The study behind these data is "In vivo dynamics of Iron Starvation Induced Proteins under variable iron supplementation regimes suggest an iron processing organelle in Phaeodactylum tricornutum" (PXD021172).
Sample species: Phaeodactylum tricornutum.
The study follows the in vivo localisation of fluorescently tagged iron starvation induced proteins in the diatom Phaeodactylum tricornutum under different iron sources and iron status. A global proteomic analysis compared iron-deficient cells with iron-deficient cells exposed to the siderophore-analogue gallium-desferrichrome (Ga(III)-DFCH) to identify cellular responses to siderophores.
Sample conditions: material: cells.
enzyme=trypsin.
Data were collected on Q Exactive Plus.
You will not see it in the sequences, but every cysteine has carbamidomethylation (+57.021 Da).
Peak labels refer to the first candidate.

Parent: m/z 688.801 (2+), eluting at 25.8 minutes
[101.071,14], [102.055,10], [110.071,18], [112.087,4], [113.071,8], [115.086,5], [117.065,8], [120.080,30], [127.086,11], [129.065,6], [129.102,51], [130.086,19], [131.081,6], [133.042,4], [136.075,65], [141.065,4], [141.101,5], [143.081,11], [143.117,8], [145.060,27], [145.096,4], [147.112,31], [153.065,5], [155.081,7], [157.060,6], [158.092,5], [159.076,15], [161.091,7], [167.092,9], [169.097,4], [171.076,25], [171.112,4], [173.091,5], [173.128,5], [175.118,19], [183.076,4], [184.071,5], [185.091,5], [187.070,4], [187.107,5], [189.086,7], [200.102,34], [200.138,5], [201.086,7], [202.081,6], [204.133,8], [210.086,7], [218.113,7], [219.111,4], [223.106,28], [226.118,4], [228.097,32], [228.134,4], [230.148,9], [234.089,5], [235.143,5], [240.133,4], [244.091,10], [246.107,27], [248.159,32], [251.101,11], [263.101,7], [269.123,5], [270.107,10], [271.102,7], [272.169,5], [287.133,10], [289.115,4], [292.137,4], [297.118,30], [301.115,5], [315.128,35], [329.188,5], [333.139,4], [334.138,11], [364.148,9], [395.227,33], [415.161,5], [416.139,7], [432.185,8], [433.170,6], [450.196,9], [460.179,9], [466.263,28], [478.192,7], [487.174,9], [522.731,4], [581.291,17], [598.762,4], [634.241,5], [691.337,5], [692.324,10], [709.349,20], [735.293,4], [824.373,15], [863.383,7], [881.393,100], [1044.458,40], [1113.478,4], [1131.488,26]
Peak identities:
y1 +K: 147.112
y2 +T: 248.159
y3 +F: 395.227
y4 +A: 466.263
y5 +D: 581.291
y6 +Q: 709.349
y7 +D: 824.373
y8 +G: 881.393
y9 +Y: 1044.458
y9 2+: 522.731
y10 +S: 1131.488
b2 +SG: 145.060
b3 +T: 246.107
b4 +S: 333.139
y1-H2O: 129.102
y1-NH3: 130.086
y2-H2O: 230.148
y6-H2O: 691.337
y6-NH3: 692.324
y8-H2O: 863.383
y10-H2O: 1113.478
b3-H2O: 228.097
b4-H2O: 315.128
b5-H2O: 478.192
a2: 117.065
a3: 218.113
int GT-CO: 131.081
int GT-H2O: 141.065
int GT: 159.076
int TS-CO: 161.091
int TS-H2O: 171.076
int DA: 187.070
int TS: 189.086
int AF: 219.111
int SY-CO: 223.106
int DQ: 244.091
int SY: 251.101
int GDQ: 301.115
int DAF: 334.138
int GDQD: 416.139
Imm-Q: 101.071
Imm-F: 120.080
Imm-Y: 136.075
Best hit: SGTSYGDQDAFTK, 99%
Elemental formula: C58H85N15O24 | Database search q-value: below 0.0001 | Source protein: glucose-6-phosphate dehydrogenase (NADP(+)) (PTTT1_LOCUS6540, A0A8J9SF51) | Taxon: Phaeodactylum tricornutum | Stretches of unproven order: S1-G2